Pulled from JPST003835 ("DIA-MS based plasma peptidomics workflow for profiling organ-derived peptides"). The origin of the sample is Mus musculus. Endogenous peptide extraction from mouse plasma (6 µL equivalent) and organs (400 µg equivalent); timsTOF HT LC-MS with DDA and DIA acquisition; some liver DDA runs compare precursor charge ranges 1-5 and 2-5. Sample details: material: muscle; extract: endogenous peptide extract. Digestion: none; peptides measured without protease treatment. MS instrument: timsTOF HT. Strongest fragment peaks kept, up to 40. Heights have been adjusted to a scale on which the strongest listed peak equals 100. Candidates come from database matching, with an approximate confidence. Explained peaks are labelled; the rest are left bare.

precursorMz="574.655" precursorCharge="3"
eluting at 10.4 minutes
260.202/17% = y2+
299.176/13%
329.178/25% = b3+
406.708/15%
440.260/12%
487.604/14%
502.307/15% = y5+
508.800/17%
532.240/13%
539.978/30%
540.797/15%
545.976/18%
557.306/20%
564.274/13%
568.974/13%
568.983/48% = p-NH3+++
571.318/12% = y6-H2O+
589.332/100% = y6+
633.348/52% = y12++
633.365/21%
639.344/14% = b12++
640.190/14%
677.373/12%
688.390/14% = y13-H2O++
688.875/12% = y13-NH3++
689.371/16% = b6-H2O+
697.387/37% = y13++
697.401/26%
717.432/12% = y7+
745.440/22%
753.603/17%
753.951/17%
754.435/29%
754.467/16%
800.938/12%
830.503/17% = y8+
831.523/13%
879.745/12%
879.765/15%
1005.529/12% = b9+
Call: SQIKSYGQLKSGGQLK [0.99]
Chemical formula: C75H128N22O24
Bonds covered: 8 of 15
Neutral mass: 1720.943 Da
Order not shown by the fragments: S1-I3, S5-Q8, G13-Q14, L15-K16